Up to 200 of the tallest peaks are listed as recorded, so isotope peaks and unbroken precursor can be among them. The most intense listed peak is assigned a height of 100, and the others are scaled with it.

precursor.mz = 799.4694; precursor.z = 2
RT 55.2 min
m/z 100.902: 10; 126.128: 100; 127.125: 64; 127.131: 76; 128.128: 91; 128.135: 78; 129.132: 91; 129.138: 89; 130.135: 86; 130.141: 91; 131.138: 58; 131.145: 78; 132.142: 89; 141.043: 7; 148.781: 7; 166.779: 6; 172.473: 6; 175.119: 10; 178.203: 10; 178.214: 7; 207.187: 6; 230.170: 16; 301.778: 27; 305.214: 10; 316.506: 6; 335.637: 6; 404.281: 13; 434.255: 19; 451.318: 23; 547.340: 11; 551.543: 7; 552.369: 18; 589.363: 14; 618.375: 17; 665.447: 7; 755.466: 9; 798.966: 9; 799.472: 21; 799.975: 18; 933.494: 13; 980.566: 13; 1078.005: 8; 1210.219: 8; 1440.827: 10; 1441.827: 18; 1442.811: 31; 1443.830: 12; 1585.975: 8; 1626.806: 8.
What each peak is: 126.128 = reporter | 129.132 = reporter | 130.141 = reporter | 128.128 = reporter | 132.142 = reporter | 129.138 = reporter | 130.135 = reporter | 128.135 = reporter | 131.145 = reporter | 127.131 = reporter | 127.125 = reporter | 131.138 = reporter | 451.318 = y1 | 434.255 = b1 | 552.369 = y2 | 618.375 = b3 | 933.494 = b6 | 980.566 = y6 | 547.340 = b2 | 305.214 = intact tag | 665.447 = y3
Assignment: [TMTpro]-ELAGEELTK[TMTpro]
Confidence: 0.99
Molecular formula: C58[13C]14H122N12[15N]4O23 | Theoretical neutral mass: 1596.9220 Da | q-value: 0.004 | Measured neutral mass: 1596.924 Da

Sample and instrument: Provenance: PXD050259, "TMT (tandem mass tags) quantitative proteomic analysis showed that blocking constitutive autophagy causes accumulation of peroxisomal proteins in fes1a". Sample species: Arabidopsis thaliana. The digest was prepared with trypsin. Instrument: Q Exactive HF (fragmentation by HCD).